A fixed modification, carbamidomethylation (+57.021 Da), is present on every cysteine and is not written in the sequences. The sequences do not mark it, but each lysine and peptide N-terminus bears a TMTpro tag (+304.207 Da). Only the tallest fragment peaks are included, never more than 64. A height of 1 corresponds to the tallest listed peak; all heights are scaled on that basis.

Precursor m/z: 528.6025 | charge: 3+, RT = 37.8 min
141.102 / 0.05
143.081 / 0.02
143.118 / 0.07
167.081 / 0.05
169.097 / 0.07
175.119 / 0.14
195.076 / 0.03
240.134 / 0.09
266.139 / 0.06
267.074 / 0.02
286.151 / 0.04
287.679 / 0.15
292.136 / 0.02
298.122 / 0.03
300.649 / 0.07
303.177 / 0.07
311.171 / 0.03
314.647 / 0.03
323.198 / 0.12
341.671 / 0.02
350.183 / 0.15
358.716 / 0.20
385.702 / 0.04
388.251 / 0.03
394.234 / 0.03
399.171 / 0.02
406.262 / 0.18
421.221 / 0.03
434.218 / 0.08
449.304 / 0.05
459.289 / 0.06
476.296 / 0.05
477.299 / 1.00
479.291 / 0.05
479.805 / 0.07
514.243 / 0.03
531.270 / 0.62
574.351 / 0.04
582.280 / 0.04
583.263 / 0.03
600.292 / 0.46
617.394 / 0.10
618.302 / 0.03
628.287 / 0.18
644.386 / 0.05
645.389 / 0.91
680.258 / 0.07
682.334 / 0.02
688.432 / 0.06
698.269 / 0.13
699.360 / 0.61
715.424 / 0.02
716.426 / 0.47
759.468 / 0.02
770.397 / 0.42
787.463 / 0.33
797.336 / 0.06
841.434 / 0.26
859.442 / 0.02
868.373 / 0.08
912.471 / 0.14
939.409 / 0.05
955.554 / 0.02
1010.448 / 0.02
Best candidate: TAPAAAVS[+79.9663]PMQR
Estimated confidence: 99%
Precursor error: -0.4 ppm; Matched intensity: 84%; Bonds covered: 11 of 11; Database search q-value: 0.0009; Protein match: Cytospin-B (SPECC1, Q5M775); Protein positions: 856-867; Taxon: Homo sapiens
Fragment ions:
141.102 / 0.05 [int. AP-CO]
143.081 / 0.02 [int. AA]
143.118 / 0.07 [?]
167.081 / 0.05 [?]
169.097 / 0.07 [int. AP]
175.119 / 0.14 [y1]
195.076 / 0.03 [?]
240.134 / 0.09 [int. APA]
266.139 / 0.06 [y4²⁺]
267.074 / 0.02 [int. VS[+79.9663]]
286.151 / 0.04 [y2-NH3]
287.679 / 0.15 [?]
292.136 / 0.02 [?]
298.122 / 0.03 [?]
300.649 / 0.07 [y5-H3PO4²⁺]
303.177 / 0.07 [y2]
311.171 / 0.03 [int. APAA]
314.647 / 0.03 [?]
323.198 / 0.12 [?]
341.671 / 0.02 [?]
350.183 / 0.15 [y6-H3PO4²⁺]
358.716 / 0.20 [?]
385.702 / 0.04 [y7-H3PO4²⁺]
388.251 / 0.03 [?]
394.234 / 0.03 [?]
399.171 / 0.02 [y6²⁺]
406.262 / 0.18 [b1]
421.221 / 0.03 [y8-H3PO4²⁺]
434.218 / 0.08 [y3]
449.304 / 0.05 [a2]
459.289 / 0.06 [b2-H2O]
476.296 / 0.05 [?]
477.299 / 1.00 [b2]
479.291 / 0.05 [?]
479.805 / 0.07 [?]
514.243 / 0.03 [y4-NH3]
531.270 / 0.62 [y4]
574.351 / 0.04 [b3]
582.280 / 0.04 [?]
583.263 / 0.03 [?]
600.292 / 0.46 [y5-H3PO4]
617.394 / 0.10 [a4]
618.302 / 0.03 [?]
628.287 / 0.18 [?]
644.386 / 0.05 [?]
645.389 / 0.91 [b4]
680.258 / 0.07 [y5-H2O]
682.334 / 0.02 [?]
688.432 / 0.06 [a5]
698.269 / 0.13 [y5]
699.360 / 0.61 [y6-H3PO4]
715.424 / 0.02 [?]
716.426 / 0.47 [b5]
759.468 / 0.02 [a6]
770.397 / 0.42 [y7-H3PO4]
787.463 / 0.33 [b6]
797.336 / 0.06 [y6]
841.434 / 0.26 [y8-H3PO4]
859.442 / 0.02 [?]
868.373 / 0.08 [y7]
912.471 / 0.14 [y9-H3PO4]
939.409 / 0.05 [y8]
955.554 / 0.02 [b8-H3PO4]
1010.448 / 0.02 [y9]

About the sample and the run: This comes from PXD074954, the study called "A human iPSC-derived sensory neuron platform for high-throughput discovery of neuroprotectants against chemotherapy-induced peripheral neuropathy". The sample material stems from Homo sapiens. Recorded for this sample: run type: fraction series; extract: Fe-NTA phosphopeptide enrichment; fraction: 2. Enzymatic digestion was performed using trypsin. Mass spectrometer: Orbitrap Ascend. Fragmentation method: HCD.